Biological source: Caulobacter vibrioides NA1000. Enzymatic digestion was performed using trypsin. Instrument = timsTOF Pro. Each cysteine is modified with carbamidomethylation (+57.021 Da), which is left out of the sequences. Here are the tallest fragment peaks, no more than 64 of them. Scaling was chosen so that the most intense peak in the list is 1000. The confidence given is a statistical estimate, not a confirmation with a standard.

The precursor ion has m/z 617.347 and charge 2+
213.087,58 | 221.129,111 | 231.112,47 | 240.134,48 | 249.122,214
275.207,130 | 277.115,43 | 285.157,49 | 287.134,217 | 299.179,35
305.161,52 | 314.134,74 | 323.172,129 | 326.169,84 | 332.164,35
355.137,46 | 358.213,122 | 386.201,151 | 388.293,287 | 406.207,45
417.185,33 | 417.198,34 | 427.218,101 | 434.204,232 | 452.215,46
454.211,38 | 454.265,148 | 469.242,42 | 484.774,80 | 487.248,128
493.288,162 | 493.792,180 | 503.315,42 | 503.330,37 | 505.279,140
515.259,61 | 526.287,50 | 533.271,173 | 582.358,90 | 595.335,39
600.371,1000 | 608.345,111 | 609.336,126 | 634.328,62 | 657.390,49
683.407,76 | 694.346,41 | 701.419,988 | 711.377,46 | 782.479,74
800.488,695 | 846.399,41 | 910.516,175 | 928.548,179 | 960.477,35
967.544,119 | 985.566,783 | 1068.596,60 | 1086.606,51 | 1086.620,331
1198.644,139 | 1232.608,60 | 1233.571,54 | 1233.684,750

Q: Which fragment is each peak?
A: 213.087 internal PD, 221.129 a(2), 231.112 b(2)-H2O, 249.122 b(2), 275.207 y(2), 285.157 internal GQV, 287.134 internal TGQ, 314.134 internal TPD, 326.169 internal PDI, 386.201 internal TGQV, 388.293 y(3), 406.207 a(4), 427.218 internal TPDI, 434.204 b(4), 454.265 internal PDIK, 484.774 y(9)-NH3++, 493.288 y(9)++, 493.792 y(9)++ 13C, 503.315 y(4), 505.279 a(5), 515.259 b(5)-H2O, 533.271 b(5), 582.358 y(5)-H2O, 600.371 y(5), 608.345 precursor-H2O++, 683.407 y(6)-H2O, 701.419 y(6), 782.479 y(7)-H2O, 800.488 y(7), 846.399 b(8), 928.548 y(8), 985.566 y(9), 1068.596 y(10)-H2O, 1086.620 y(10), 1233.684 precursor

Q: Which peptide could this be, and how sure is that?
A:
1) FTGQVTPDIKK 0.99

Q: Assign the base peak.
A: m/z 600.371 is assigned as y(5), that is, the last 5 residues (PDIKK), charge 1+.

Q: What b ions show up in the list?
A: b2, b4, b5 and b8.

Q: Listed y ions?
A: y2, y3, y4, y5, y6, y7, y8, y9 and y10.